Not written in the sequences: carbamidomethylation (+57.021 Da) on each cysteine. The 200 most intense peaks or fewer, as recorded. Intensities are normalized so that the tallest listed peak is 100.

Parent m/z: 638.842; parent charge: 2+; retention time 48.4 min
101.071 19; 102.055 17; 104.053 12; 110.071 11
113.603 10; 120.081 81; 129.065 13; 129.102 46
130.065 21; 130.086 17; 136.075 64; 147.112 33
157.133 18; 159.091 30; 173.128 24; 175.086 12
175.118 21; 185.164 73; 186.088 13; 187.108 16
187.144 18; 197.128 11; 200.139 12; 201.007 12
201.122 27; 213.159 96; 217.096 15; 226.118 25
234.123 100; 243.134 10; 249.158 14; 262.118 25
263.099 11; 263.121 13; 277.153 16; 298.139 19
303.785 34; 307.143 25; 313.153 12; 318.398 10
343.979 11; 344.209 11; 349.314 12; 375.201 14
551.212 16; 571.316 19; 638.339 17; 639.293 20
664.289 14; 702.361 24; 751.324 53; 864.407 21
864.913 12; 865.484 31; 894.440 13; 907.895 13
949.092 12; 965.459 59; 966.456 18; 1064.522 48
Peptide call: VLVTISLEDCK
ID confidence: 0.99
Modifications: only the fixed ones | Calculated monoisotopic mass: 1275.6744 Da | Intensity explained: 36% | Bond coverage: 8 of 10 | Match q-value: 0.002 | Protein: Prostaglandin E synthase 3-like (LOC116299501, A0A6P8IA38) | Protein positions: 18-28 | Neutral mass: 1275.669 Da
Matched peaks:
ion	m/z
immonium E	102.055
y1-H2O	129.102
y1-NH3	130.086
y1	147.112
a2	185.164
b2	213.159
y2	307.143
y4	551.212
y5	664.289
y6	751.324
y7	864.407
y8	965.459
y8 isotope	966.456
y9	1064.522

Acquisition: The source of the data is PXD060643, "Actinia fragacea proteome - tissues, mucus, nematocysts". Sample species: Actinia fragacea. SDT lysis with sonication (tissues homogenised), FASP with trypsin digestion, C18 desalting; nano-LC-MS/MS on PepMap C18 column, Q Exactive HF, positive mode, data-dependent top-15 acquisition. Digestion was done with trypsin. Data were collected with HCD fragmentation on Q Exactive HF.